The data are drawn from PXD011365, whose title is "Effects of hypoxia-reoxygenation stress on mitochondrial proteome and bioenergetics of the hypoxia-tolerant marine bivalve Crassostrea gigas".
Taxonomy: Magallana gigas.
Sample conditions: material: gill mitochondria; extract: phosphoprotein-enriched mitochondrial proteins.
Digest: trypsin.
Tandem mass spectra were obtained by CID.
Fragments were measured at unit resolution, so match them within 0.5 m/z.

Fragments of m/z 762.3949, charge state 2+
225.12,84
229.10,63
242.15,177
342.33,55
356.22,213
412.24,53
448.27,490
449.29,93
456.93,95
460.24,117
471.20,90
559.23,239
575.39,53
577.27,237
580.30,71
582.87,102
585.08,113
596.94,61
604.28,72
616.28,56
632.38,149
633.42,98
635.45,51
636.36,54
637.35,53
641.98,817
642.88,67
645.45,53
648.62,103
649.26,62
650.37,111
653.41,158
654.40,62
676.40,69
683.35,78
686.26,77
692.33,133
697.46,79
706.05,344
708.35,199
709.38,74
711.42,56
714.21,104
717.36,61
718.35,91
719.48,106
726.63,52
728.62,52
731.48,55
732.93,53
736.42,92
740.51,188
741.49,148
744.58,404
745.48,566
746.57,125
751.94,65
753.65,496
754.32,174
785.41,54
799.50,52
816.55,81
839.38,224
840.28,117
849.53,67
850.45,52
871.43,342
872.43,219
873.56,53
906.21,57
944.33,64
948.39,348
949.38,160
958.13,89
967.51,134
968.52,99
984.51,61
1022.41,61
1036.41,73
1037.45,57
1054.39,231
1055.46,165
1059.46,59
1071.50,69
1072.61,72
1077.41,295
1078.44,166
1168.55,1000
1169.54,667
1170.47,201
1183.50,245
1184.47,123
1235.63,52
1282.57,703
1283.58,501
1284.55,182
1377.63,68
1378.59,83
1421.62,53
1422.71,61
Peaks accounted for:
* 225.12 = b2-NH3
* 242.15 = b2
* 356.22 = b3
* 580.30 = y5
* 585.08 = y10++
* 635.45 = b6-H2O
* 636.36 = b6-NH3
* 641.98 = y11++
* 653.41 = b6
* 654.40 = b6 iso1
* 706.05 = y12++
* 708.35 = y6
* 709.38 = y6 iso1
* 753.65 = parent-H2O++
* 799.50 = b7-NH3
* 816.55 = b7
* 871.43 = y7
* 872.43 = y7 iso1
* 944.33 = b8
* 967.51 = y8-NH3
* 968.52 = y8-NH3 iso1
* 984.51 = y8
* 1071.50 = y9
* 1072.61 = b9
* 1168.55 = y10
* 1169.54 = y10 iso1
* 1235.63 = b10
* 1282.57 = y11
* 1283.58 = y11 iso1
* 1377.63 = b12
Potential peptides:
* IQNPSLYQQYAAK, very high, 99%
Modifications: none
Calculated mass: 1522.7780 Da
Bond coverage: 11 of 12
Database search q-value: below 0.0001
Neutral mass: 1522.775 Da
Residues the ladder does not order: none